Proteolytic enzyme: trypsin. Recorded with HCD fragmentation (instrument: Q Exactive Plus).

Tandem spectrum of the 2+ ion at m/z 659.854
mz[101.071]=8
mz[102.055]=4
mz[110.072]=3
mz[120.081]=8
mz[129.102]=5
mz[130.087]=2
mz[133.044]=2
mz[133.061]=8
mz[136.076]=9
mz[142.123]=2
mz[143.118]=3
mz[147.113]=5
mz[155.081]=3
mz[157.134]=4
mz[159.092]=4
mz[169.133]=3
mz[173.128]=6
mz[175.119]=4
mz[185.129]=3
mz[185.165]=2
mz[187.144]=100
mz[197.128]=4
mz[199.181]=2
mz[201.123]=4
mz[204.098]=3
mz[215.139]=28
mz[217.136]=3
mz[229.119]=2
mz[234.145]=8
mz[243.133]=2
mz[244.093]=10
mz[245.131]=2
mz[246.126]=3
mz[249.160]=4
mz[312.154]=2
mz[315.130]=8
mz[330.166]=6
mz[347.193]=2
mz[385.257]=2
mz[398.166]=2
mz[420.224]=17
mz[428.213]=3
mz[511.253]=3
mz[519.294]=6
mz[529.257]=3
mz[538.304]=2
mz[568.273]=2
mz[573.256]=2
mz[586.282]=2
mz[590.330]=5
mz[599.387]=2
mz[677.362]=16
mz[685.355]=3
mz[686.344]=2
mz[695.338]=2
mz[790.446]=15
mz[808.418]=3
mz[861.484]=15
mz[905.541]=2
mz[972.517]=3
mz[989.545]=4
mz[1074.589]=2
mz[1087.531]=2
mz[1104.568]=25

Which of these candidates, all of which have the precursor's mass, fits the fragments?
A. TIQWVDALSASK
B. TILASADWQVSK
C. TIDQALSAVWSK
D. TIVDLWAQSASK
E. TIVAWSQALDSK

Candidate C. Matched fragment ions of the b and y series: 5 for A, 4 for B, 13 for C, 4 for D and 4 for E.

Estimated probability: 99%
Annotated peaks:
mz,ion
187.144,a_2
215.139,b_2
1104.568,y_10
420.224,y_3
677.362,y_6
790.446,y_7
861.484,y_8
244.093,internal-DQ
234.145,y_2
315.130,internal-DQA
101.071,immonium Q
173.128,internal-LS-28
330.166,b_3
519.294,y_4
147.113,y_1
590.330,y_5
129.102,y_1-18
197.128,b_2-18
159.092,immonium W
989.545,y_9
201.123,internal-LS
157.134,internal-AL-28
972.517,y_9-17
529.257,b_5
511.253,b_5-18
428.213,internal-IDQA
185.129,internal-AL
130.087,y_1-17
229.119,internal-ID
312.154,b_3-18